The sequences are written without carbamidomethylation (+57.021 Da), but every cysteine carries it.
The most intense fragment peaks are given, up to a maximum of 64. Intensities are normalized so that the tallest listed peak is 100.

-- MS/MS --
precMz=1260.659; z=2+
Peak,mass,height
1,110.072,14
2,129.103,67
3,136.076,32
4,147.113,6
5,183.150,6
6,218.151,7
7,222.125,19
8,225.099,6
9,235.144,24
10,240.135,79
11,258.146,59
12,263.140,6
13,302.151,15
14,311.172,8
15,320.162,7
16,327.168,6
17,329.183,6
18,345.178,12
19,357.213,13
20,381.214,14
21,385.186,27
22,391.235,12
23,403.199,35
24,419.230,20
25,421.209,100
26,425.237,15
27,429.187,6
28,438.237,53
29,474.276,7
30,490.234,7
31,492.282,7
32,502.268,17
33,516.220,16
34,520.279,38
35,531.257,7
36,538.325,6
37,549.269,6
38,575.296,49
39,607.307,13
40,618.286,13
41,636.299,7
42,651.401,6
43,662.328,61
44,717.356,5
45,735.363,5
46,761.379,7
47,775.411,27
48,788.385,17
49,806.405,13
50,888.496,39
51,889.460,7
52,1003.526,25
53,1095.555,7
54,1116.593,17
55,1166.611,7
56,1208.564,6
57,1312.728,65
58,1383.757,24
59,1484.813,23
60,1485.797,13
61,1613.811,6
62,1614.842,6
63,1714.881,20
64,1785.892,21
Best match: EKYVSGAATETAPVIDLLSHGYAK
Confidence: confident, 99%
Modifications: none
Molecular formula: C113H178N28O37
Calculated mass: 2519.2908 Da
Cleavages seen: 19 of 23
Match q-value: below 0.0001
Source protein: Large ribosomal subunit protein uL15 (rpl-28, P08978)
Location: 88-111
Marked peaks: 110.072 imm. H, 129.103 y1-H2O, 136.076 imm. Y, 147.113 y1, 218.151 y2, 225.099 internal SH, 235.144 internal YV-CO, 240.135 b2-H2O, 258.146 b2, 263.140 internal YV, 381.214 y3, 391.235 internal KYV, 403.199 b3-H2O, 421.209 b3, 425.237 internal PVID, 429.187 internal HGYA, 438.237 y4, 492.282 a4, 502.268 b4-H2O, 520.279 b4, 538.325 internal PVIDL, 575.296 y5, 607.307 b5, 662.328 y6, 717.356 b7-H2O, 735.363 b7, 775.411 y7, 788.385 b8-H2O, 806.405 b8, 888.496 y8, 1003.526 y9, 1116.593 y10, 1208.564 b12, 1312.728 y12, 1383.757 y13, 1484.813 y14, 1714.881 y16

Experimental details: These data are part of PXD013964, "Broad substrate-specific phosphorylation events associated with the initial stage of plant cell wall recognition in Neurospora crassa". This one is from Neurospora crassa. Digested with trypsin. Instrument: Q Exactive.